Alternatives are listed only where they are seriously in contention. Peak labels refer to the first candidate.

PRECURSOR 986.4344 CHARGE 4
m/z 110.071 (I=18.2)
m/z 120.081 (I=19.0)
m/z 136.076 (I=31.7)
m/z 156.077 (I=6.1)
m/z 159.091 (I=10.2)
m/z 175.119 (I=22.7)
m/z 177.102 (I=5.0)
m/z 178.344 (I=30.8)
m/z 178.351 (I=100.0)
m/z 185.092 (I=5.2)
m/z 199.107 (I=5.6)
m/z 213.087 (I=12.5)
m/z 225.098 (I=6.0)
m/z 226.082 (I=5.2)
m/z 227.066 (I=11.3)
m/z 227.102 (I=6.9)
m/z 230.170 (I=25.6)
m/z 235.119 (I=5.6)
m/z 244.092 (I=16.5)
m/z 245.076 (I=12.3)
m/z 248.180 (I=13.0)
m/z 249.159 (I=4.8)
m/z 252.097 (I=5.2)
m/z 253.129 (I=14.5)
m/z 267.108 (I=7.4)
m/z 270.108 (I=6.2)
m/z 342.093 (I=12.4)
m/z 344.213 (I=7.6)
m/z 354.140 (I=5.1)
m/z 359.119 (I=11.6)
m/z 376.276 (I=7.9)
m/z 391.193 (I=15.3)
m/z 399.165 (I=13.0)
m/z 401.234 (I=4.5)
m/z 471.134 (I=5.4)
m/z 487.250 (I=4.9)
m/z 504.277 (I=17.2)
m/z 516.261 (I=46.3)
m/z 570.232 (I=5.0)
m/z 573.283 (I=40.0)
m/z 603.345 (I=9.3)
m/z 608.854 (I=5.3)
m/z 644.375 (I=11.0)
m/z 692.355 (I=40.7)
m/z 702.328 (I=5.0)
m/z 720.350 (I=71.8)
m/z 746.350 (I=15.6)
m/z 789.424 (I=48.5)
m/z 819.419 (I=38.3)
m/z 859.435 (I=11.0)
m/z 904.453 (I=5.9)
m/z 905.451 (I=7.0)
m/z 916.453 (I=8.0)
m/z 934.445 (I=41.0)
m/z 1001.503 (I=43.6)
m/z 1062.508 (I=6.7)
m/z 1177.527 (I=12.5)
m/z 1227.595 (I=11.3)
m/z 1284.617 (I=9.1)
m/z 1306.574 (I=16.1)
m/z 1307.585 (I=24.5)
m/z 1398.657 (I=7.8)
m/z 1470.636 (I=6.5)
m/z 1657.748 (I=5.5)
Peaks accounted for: immonium H (110.07); immonium F (120.08); immonium Y (136.08); immonium W (159.09); y1 (175.12); int. PD-CO (185.09); int. PE-CO (199.11); int. PD (213.09); int. SH (225.10); int. DE-H2O (227.07); int. PE (227.10); intact tag (230.17); int. DQ (244.09); int. DE (245.08); int. HE (267.11); b1 (344.21); int. SHE (354.14); int. DQD (359.12); y3 (391.19); int. PDW (399.17); b2 (401.23); y4-NH3 (487.25); y4 (504.28); b3 (516.26); b4 (573.28); y5 (603.35); a5 (692.36); b5 (720.35); y6 (789.42); b6 (819.42); y7 (904.45); b7 (934.45); y8 (1001.50); b8 (1062.51); b9 (1177.53); y10 (1227.60); y11 (1284.62); b10 (1306.57); b10 isotope (1307.59); y12 (1398.66)
Call: (+229.16)-NGDGFVDQDEYIADM(+15.99)FSHEENGPEPDWVLSER (very strong, 99%)
Calculated monoisotopic mass: 3941.7165 Da; Mass error: -2.0 ppm; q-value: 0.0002; Observed mass: 3941.708 Da; Residues whose order the peaks leave open: Y11-E20, P23-E24, S30-E31

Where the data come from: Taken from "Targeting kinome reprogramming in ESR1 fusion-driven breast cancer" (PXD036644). Organisms in this study: Homo sapiens and Mus musculus. Experimental condition: material: patient-derived xenograft tumor; clinical group: ER-positive breast cancer; fraction: 05. Protein cleavage by trypsin. For these measurements the instrument was LTQ Orbitrap and fragmentation was done by HCD.